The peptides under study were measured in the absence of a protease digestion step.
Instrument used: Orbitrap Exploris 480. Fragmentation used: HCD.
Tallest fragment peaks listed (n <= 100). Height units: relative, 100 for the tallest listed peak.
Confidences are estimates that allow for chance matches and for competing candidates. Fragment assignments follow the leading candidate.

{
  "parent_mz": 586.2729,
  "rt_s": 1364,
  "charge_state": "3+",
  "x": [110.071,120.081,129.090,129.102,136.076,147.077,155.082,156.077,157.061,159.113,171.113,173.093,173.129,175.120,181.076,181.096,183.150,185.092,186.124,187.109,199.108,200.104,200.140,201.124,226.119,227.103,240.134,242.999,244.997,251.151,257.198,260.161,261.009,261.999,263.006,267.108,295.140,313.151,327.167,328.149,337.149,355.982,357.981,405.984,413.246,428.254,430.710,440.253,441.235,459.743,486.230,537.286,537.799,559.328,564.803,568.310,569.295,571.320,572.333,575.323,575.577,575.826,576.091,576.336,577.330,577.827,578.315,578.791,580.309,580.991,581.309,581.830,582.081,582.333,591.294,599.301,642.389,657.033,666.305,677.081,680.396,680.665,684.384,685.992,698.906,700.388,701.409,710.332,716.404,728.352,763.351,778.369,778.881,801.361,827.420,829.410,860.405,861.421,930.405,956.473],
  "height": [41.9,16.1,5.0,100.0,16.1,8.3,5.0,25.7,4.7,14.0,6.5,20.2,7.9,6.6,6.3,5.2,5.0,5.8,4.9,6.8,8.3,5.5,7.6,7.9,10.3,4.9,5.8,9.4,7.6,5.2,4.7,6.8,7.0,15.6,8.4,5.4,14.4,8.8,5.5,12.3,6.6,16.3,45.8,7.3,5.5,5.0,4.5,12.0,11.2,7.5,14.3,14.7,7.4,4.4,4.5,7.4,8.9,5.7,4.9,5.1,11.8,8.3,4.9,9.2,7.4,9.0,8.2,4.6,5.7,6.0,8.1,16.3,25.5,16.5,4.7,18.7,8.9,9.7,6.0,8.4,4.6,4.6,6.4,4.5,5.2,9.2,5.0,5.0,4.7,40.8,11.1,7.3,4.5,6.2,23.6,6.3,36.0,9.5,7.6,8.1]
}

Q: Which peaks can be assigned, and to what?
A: 156.077 (y(1)+ +H), 486.230 (y(4)+ +ARC), 599.301 (y(5)+ +I), 728.352 (y(6)+ +E), 827.420 (y(7)+ +V), 956.473 (y(8)+ +E), 778.369 (y(14)++), 337.149 (b(7)++), 801.361 (b(8)+ +Q), 930.405 (b(9)+ +E), 710.332 (y(6)-H2O+), 313.151 (b(3)-NH3+), 328.149 (b(7)-H2O++), 110.071 (imm. H)

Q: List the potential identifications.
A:
1. SNKDGGNQEVEIARCH (very high)

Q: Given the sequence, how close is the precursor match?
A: The m/z calculates to 586.2726, so the error is +0.6 ppm.